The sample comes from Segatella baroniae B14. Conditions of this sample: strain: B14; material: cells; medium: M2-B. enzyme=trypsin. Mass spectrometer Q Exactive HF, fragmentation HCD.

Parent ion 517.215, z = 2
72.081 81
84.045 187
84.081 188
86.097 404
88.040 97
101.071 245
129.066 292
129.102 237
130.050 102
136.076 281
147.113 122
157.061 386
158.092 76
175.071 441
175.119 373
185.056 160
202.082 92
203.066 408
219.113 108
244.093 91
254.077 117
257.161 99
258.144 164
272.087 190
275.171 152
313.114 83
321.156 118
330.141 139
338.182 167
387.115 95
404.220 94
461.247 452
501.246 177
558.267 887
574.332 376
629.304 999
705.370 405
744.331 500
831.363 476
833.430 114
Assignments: 175.119 y1 +R; 338.182 y2 +Y; 501.246 y3 +Y; 558.267 y4 +G; 629.304 y5 +A; 744.331 y6 +D; 831.363 y7 +S; 203.066 b2 +N(deam)S; 158.092 y1-NH3; 321.156 y2-NH3; 185.056 b2-H2O; 272.087 b3-H2O; 387.115 b4-H2O; 88.040 a1; 175.071 a2; 101.071 internal AG-CO; 129.066 internal AG; 244.093 internal DAG; 136.076 imm Y
Likeliest peptide: N(deam)SSDAGYYR (prob. 98%)
Chemical formula: C43H60N12O18; Matched intensity: 60%; Backbone bonds with an ion: 7 of 8; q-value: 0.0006; Protein match: Outer membrane protein (PBR_0331, D8DXY2); Residues: 205-213; Order taken from the database: N1-S2